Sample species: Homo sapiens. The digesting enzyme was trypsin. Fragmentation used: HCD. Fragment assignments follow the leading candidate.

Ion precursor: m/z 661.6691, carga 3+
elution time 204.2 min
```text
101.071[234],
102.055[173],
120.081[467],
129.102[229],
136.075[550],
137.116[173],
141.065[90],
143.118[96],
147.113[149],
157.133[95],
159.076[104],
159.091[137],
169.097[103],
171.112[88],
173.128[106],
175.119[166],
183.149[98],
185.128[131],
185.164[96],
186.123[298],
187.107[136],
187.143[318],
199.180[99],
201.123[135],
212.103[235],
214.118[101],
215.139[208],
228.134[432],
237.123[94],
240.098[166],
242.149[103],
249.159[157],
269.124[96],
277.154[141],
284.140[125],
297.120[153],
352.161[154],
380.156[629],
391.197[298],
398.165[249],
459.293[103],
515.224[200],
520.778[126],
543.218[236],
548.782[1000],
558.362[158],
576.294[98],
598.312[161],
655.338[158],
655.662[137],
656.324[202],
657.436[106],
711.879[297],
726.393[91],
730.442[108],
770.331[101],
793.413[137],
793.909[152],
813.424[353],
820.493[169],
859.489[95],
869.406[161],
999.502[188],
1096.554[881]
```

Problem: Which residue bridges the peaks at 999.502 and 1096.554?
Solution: A difference of 97.052 is observed; it matches proline (P), residue mass 97.053.

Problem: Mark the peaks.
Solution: 175.119 (y1), 726.393 (y5), 813.424 (y6), 999.502 (y7), 1096.554 (y8), 548.782 (y8²⁺), 598.312 (y9²⁺), 655.338 (y10²⁺), 711.879 (y11²⁺), 793.413 (y12²⁺), 240.098 (b3), 297.120 (b4), 398.165 (b5), 380.156 (b5-H2O), 543.218 (b6-H2O), 869.406 (b9-H2O), 141.065 (a2), 212.103 (a3), 269.124 (a4), 655.662 (precursor-H2O³⁺), 159.076 (GT internal), 186.123 (NV-CO internal), 214.118 (NV internal), 228.134 (LN internal), 249.159 (YL-CO internal), 277.154 (YL internal), 284.140 (PW internal), 391.197 (YLN internal), 101.071 (imm. Q), 102.055 (imm. E), 120.081 (imm. F), 136.075 (imm. Y), 159.091 (imm. W), 793.909 (y12²⁺ isotope)

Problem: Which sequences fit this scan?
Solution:
#1 (pyro)-QGAGTYLNVPWSEFFKR (99%)

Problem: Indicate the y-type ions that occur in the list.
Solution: y1, y5, y6, y7, y8, y9, y10, y11 and y12.

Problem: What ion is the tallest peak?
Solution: The ion y8²⁺ gives the peak at m/z 548.782; it corresponds to the last 8 residues (PWSEFFKR), charge 2+.